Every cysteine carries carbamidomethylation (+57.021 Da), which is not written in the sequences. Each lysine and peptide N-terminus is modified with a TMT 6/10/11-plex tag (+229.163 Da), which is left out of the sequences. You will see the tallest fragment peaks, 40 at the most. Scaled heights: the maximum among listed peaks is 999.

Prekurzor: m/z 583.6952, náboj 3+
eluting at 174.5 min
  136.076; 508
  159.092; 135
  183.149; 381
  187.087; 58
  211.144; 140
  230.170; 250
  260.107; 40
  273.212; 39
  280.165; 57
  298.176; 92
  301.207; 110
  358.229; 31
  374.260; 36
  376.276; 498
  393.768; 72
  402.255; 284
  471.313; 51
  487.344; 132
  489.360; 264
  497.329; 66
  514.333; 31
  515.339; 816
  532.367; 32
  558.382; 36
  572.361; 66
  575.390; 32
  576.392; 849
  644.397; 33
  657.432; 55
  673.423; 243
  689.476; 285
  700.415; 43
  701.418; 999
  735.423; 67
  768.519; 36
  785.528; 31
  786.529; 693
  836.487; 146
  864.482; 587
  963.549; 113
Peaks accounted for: 136.076 = immonium Y; 159.092 = immonium W; 183.149 = int PL-CO; 211.144 = int PL; 230.170 = intact tag; 273.212 = a_1; 280.165 = int PLS-H2O; 298.176 = int PLS; 301.207 = b_1; 374.260 = a_2; 376.276 = y_1; 393.768 = y_5^2; 402.255 = b_2; 487.344 = a_3; 489.360 = y_2; 497.329 = b_3-H2O; 515.339 = b_3; 558.382 = y_3-H2O; 576.392 = y_3; 673.423 = a_4; 689.476 = y_4; 701.418 = b_4; 768.519 = y_5-H2O; 786.529 = y_5; 836.487 = a_5; 864.482 = b_5; 963.549 = b_6
Call: ATLWYVPLSLK (confidence 0.99)
Modified residues: only the fixed ones
Calculated monoisotopic mass: 1748.0642 Da
Precursor mass error: -0.3 ppm
Intensity explained: 93%
Bonds covered: 10 of 10
Neutral mass: 1748.064 Da
Residues the ladder does not order: none

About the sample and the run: The analysed material came from Homo sapiens. Recorded for this sample: material: lung tissue; clinical group: never-smoker lung adenocarcinoma without EGFR or ALK alteration; extract: tryptic peptides, high-pH reversed-phase fraction, global proteome; fraction: 11. The protein sample was treated with trypsin for digestion. Fragment spectra were generated by HCD and measured on Q Exactive.